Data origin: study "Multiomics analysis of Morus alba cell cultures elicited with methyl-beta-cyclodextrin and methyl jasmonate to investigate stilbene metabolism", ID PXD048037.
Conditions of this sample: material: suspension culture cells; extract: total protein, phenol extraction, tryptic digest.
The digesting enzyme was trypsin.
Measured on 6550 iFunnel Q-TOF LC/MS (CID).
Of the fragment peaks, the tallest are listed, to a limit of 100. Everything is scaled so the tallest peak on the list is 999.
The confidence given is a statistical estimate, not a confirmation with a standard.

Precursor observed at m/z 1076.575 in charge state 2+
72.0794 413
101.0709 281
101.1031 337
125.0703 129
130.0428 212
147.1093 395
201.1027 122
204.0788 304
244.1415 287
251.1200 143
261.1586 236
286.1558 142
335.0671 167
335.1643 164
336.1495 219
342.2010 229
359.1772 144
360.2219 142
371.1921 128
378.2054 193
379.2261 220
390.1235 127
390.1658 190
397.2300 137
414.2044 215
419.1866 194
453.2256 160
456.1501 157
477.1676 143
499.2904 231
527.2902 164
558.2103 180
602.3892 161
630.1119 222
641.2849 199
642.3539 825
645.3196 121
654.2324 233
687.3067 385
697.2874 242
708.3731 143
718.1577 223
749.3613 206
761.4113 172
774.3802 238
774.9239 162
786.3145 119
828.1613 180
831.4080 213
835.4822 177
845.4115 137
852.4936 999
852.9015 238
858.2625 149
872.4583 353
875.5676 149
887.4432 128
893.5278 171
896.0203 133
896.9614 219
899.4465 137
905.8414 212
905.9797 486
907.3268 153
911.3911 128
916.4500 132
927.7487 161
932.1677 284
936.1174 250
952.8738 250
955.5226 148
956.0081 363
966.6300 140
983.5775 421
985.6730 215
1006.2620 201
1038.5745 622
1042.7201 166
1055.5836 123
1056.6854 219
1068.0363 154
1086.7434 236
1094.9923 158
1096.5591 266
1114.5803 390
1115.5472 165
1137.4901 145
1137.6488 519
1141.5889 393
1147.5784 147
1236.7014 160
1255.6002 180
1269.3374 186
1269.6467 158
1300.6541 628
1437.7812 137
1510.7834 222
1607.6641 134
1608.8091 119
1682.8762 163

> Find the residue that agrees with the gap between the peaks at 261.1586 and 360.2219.
The step is 99.0633; valine (V) has residue mass 99.0684 and matches it.

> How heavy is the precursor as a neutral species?
(m/z − 1.00728) × 2 = 2151.135 Da.

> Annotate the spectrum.
y2 (261.16), y3 (360.22), y6 (642.35), y8 (852.49), y9 (1038.57), y10 (1137.65), y11 (1236.70), y15 (1682.88), y16^2 (905.98), y17^2 (955.52), b3 (342.20), b5 (527.29), b8 (916.45), b10 (1114.58), b11 (1300.65), b13 (1510.78), y8-NH3 (835.48), y16-H2O^2 (896.96), b4-NH3 (453.23), b10-H2O (1096.56), a5 (499.29), internal PYE (390.17), internal PYEVVW (774.38), immonium V (72.08), immonium Q (101.07)

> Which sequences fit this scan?
1. EIVQGPYEVVWPLPANVNK (confidence 99%)

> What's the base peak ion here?
The ion y8 gives the peak at m/z 852.4936; it corresponds to the last 8 residues (PLPANVNK), charge 1+.

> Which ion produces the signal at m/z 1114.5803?
m/z 1114.5803: b10, the first 10 residues (EIVQGPYEVV), charge 1+.

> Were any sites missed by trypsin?
No site was missed.